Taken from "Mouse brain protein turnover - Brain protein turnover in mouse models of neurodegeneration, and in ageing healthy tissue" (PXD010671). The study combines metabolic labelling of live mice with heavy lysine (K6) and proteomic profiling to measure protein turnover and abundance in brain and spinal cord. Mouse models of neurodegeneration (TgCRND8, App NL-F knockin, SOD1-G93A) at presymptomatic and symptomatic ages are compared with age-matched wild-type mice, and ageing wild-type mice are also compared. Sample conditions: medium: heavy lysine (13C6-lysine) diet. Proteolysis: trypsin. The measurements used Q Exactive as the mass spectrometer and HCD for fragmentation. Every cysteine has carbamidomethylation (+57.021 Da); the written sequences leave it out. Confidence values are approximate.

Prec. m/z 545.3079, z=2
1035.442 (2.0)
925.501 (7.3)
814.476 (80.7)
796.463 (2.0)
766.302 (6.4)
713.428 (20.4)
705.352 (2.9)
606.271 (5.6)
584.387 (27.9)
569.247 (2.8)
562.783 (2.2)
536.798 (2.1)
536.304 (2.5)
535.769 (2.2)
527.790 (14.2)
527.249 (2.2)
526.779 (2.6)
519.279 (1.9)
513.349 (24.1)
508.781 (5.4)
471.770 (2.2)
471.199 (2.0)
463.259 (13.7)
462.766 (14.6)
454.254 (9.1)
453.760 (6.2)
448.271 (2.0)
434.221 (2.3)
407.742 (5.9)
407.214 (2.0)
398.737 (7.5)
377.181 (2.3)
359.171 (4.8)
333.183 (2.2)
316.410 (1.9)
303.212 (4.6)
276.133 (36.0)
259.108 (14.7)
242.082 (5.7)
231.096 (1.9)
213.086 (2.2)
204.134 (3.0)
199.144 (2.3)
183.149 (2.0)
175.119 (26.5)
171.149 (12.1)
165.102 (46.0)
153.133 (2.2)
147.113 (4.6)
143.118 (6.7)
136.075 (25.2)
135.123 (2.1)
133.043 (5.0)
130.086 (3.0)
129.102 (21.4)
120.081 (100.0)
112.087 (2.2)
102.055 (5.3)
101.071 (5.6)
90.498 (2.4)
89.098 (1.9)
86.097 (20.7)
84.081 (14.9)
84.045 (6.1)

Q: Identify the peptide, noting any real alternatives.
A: FQTEAPLKR (confidence 0.99)

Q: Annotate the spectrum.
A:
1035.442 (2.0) ?
925.501 (7.3) y8-NH3
814.476 (80.7) y7
796.463 (2.0) y7-H2O
766.302 (6.4) ?
713.428 (20.4) y6
705.352 (2.9) ?
606.271 (5.6) ?
584.387 (27.9) y5
569.247 (2.8) ?
562.783 (2.2) ?
536.798 (2.1) ?
536.304 (2.5) precursor-H2O^2
535.769 (2.2) ?
527.790 (14.2) ?
527.249 (2.2) ?
526.779 (2.6) ?
519.279 (1.9) ?
513.349 (24.1) y4
508.781 (5.4) ?
471.770 (2.2) y8^2
471.199 (2.0) ?
463.259 (13.7) y8-NH3^2
462.766 (14.6) y8-H2O^2
454.254 (9.1) ?
453.760 (6.2) ?
448.271 (2.0) ?
434.221 (2.3) ?
407.742 (5.9) y7^2
407.214 (2.0) ?
398.737 (7.5) y7-H2O^2
377.181 (2.3) b3
359.171 (4.8) b3-H2O
333.183 (2.2) ?
316.410 (1.9) ?
303.212 (4.6) y2
276.133 (36.0) b2
259.108 (14.7) b2-NH3
242.082 (5.7) ?
231.096 (1.9) TE internal
213.086 (2.2) TE-H2O internal
204.134 (3.0) ?
199.144 (2.3) ?
183.149 (2.0) ?
175.119 (26.5) y1
171.149 (12.1) ?
165.102 (46.0) ?
153.133 (2.2) ?
147.113 (4.6) ?
143.118 (6.7) ?
136.075 (25.2) ?
135.123 (2.1) ?
133.043 (5.0) ?
130.086 (3.0) ?
129.102 (21.4) ?
120.081 (100.0) imm. F
112.087 (2.2) imm. R-NH3
102.055 (5.3) imm. E
101.071 (5.6) imm. Q
90.498 (2.4) ?
89.098 (1.9) ?
86.097 (20.7) imm. L/I
84.081 (14.9) imm. K-NH3
84.045 (6.1) imm. E-H2O

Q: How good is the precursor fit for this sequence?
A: theoretical_mz=545.3062; error=+3.1 ppm.

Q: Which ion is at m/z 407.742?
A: The signal at m/z 407.742 corresponds to y7^2, namely the last 7 residues (TEAPLKR), charge 2+.

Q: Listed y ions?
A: y1, y2, y4, y5, y6, y7 and y8.